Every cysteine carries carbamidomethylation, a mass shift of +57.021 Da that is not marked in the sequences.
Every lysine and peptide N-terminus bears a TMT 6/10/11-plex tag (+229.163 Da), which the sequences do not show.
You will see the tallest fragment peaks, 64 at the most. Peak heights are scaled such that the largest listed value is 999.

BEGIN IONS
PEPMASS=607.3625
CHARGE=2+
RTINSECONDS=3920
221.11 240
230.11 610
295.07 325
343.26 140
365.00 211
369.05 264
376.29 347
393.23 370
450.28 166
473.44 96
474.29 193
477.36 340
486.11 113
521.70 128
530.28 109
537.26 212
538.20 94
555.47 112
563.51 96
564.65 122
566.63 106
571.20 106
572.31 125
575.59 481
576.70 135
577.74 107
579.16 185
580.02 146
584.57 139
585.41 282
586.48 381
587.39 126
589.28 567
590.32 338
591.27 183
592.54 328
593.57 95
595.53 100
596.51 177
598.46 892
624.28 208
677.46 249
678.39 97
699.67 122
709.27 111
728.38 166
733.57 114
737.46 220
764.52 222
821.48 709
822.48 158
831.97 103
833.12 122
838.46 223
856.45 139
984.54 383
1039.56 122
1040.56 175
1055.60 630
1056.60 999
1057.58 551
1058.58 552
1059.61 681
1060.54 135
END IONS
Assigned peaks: 376.29 is y1 +K, 477.36 is y2 +T, 677.46 is y4 +SL, 764.52 is y5 +S, 821.48 is y6 +G, 393.23 is b1 +Y, 450.28 is b2 +G, 537.26 is b3 +S, 624.28 is b4 +S, 737.46 is b5 +L, 838.46 is b6 +T, 598.46 is precursor-H2O++, 538.20 is b3 iso1, 678.39 is y4 iso1, 822.48 is y6 iso1
Sequence: YGSSLTK 99%
PTMs: only the fixed ones
Molecular formula: C49[13C]8H94N10[15N]2O16
Monoisotopic mass: 1212.7120 Da
Precursor error: -1.3 ppm
Cleavages seen: 6 of 6

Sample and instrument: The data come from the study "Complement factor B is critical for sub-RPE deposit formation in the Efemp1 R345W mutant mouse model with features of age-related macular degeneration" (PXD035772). Sample source (organism): Mus musculus. Digestion of the proteins employed trypsin. Which instrument and fragmentation? Orbitrap Fusion Lumos and CID. Fragment m/z values are accurate only to about 0.5.